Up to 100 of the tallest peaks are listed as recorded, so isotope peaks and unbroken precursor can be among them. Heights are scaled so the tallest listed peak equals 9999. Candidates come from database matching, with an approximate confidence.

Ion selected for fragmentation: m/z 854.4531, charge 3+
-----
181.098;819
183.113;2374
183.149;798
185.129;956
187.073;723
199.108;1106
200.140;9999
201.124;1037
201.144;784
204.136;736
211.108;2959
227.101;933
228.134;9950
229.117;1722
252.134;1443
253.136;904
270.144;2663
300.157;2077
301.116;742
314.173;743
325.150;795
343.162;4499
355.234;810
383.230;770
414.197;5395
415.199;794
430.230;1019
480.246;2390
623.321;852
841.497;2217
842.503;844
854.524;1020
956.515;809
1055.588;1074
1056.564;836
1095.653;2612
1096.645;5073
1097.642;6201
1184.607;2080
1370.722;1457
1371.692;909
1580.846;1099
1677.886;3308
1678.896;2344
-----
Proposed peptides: {"NLDAIEVEPPLWEVDAALRPEGK": "fairly high"}
PTMs: none
Elemental formula: C115H181N29O37
Calculated monoisotopic mass: 2560.3173 Da
Bonds covered: 12 of 22
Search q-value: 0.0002
Order not shown by the fragments: N1-L2, I5-E8, P10-L11, A16-R19, P20-E21, G22-K23
Fragment assignments: {"185.129": "internal AI", "187.073": "internal DA", "199.108": "internal EP-CO", "200.140": "a2", "201.124": "internal LD-CO", "201.144": "a2+i", "204.136": "y2", "211.108": "b2-NH3", "227.101": "internal EP", "228.134": "b2", "229.117": "internal LD", "300.157": "internal LDA", "314.173": "internal AIE", "325.150": "b3-H2O", "343.162": "b3", "414.197": "b4", "415.199": "internal WEV", "430.230": "y4", "623.321": "internal PPLWE", "841.497": "y8", "842.503": "y8+i", "956.515": "y9", "1055.588": "y10", "1184.607": "y11", "1370.722": "y12", "1580.846": "y14", "1677.886": "y15", "1678.896": "y15+i"}

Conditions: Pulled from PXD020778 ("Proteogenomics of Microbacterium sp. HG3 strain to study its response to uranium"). This one is from Microbacterium sp. The enzyme used for digestion was trypsin. The instrument used was Q Exactive HF.